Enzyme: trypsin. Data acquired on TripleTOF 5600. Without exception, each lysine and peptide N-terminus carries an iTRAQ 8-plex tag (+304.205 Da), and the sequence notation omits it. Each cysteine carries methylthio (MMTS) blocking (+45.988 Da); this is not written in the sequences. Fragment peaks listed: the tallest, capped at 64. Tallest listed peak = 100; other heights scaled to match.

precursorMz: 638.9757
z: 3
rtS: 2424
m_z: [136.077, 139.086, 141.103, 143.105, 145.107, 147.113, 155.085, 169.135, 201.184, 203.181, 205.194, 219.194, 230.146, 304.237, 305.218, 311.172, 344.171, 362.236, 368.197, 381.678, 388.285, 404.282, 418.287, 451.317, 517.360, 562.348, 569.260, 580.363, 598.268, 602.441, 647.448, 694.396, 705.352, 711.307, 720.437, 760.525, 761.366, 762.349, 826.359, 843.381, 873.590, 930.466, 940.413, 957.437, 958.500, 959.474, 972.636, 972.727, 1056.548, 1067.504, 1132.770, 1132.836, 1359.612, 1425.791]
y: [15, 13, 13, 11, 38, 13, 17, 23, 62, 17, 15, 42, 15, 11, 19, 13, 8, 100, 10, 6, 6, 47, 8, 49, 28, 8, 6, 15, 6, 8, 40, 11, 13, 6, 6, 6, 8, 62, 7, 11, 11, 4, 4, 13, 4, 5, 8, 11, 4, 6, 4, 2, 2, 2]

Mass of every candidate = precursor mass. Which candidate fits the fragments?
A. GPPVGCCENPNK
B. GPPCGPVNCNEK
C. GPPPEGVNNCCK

B = GPPCGPVNCNEK.

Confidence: 0.99
Annotation: 311.172 internal PVN, 362.236 b1, 451.317 y1, 562.348 y2-H2O, 580.363 y2, 694.396 y3, 762.349 b5, 826.359 y4-NH3, 940.413 y5-NH3, 957.437 y5